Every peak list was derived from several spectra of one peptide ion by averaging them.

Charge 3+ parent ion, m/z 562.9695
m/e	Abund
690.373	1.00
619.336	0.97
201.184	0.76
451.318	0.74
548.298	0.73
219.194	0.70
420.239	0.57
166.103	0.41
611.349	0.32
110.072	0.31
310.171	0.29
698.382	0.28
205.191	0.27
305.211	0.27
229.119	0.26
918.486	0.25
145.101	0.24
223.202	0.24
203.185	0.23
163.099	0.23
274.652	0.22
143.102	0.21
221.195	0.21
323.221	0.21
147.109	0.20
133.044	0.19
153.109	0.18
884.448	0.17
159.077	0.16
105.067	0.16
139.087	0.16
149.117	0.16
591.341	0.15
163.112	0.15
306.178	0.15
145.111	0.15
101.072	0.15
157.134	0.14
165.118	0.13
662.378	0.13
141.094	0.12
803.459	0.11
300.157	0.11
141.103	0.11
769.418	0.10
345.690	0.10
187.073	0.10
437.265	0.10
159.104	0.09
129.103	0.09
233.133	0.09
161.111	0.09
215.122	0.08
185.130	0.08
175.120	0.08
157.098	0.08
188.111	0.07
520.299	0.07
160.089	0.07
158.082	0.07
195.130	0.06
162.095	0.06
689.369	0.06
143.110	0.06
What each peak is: 451.318: y1; 611.349: y2; 306.178: y2++; 698.382: y3; 769.418: y4; 884.448: y5; 420.239: b1; 548.298: b2; 619.336: b3; 690.373: b4; 803.459: b5; 918.486: b6; 520.299: a2; 591.341: a3; 662.378: a4; 300.157: internal AID; 101.072: Imm-Q; 133.044: Imm-C(cam); 305.211: tag ion
Top hit: (itraq8)-DQAAIDASC(cam)K(itraq8) (0.99)
PTMs: an iTRAQ 8-plex tag on the N-terminus, carbamidomethylation on C9 and an iTRAQ 8-plex tag on K10
Molecular formula: C56[13C]14H119N19[15N]2O24S
Intensity explained: 45%
Bonds covered: 9 of 9
Order taken from the database: none

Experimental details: organism=Escherichia coli. The fragments were produced by HCD.